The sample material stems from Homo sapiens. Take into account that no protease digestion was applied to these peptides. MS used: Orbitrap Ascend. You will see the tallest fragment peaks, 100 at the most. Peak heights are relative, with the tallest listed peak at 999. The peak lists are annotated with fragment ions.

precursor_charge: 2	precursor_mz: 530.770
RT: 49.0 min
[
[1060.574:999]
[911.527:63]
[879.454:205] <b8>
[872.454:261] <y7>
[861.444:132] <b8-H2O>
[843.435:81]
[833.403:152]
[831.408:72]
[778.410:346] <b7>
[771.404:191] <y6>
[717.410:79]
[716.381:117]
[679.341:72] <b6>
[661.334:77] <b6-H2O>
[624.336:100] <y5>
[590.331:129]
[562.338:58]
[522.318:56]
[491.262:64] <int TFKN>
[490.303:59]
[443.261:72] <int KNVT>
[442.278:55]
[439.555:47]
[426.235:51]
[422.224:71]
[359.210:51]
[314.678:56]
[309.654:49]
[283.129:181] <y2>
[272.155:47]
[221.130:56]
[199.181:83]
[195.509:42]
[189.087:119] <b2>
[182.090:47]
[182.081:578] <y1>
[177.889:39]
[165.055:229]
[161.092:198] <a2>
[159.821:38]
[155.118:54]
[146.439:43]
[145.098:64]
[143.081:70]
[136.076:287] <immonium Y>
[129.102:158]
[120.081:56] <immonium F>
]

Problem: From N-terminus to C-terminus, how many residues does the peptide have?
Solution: Residue count: 9.

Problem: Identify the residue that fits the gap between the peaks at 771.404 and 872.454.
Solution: For a gap of 101.050, the match is threonine (T), with residue mass 101.048.

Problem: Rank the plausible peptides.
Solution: TSTFKNVTY
Confidence in the match: very strong

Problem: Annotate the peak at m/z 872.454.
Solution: m/z 872.454 is y7: the last 7 residues (TFKNVTY), charge 1+.

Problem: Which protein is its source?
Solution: Integrin beta-6 (ITGB6, P18564), residues 766 to 774.

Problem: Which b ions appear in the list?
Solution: b2, b6, b7 and b8.